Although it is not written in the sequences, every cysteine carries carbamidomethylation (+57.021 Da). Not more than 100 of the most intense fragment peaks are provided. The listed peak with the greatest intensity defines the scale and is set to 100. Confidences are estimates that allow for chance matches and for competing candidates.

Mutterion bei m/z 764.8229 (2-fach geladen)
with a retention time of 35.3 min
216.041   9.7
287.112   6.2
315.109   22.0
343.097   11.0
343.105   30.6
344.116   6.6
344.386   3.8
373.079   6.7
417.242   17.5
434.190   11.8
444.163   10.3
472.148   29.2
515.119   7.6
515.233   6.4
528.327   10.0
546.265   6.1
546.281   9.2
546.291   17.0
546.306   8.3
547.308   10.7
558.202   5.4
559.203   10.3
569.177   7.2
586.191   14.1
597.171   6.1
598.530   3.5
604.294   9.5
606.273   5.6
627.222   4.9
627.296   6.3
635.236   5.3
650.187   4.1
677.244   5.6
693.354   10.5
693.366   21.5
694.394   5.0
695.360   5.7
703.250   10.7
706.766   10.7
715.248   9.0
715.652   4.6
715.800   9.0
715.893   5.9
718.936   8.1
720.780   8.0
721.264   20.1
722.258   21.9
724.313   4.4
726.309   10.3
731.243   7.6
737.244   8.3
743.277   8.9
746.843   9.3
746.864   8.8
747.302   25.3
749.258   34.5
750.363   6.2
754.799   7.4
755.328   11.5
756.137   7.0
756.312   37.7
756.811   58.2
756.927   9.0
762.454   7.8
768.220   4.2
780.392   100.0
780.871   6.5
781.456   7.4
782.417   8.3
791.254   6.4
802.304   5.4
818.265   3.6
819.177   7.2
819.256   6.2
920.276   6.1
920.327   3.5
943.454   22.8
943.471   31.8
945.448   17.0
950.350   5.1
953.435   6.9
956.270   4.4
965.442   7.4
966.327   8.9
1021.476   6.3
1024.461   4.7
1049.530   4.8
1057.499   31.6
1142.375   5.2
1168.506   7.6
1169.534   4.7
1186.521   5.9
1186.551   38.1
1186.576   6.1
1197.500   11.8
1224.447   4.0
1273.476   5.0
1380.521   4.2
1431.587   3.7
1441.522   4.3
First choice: VY(ph)ENYSFEELR
Chance of being right: 99%
Modified residues: phosphorylation on Y2 | Molecular formula: C66H94N15O25P | Precursor mass error: +1.9 ppm | Intensity explained: 46% | Backbone bonds with an ion: 7 of 10 | From protein: E3 ubiquitin-protein ligase MYCBP2 (MYCBP2, O75592) | Taxon: Homo sapiens
Labelled peaks: immonium Y(ph) at 216.041, a2 at 315.109, b2 at 343.105, y3 at 417.242, b3 at 472.148, y4 at 546.291, b4 at 586.191, int. Y(ph)ENY at 650.187, y5 at 693.354, y10-NH3^2+ at 706.766, a5 at 721.264, b5-H2O at 731.243, b5 at 749.258, prec-NH3^2+ at 756.312, prec-NH3^2+ isotope at 756.811, y6 at 780.392, b6-H2O at 818.265, b6-NH3 at 819.256, y7 at 943.454, b7-NH3 at 966.327, y8 at 1057.499, y9 at 1186.551

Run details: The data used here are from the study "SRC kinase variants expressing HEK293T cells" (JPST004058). Origin (species): Homo sapiens. Conditions of this sample: strain: HEK293T; material: cell lysate; extract: TiO2 phosphopeptide enrichment. Digest: trypsin.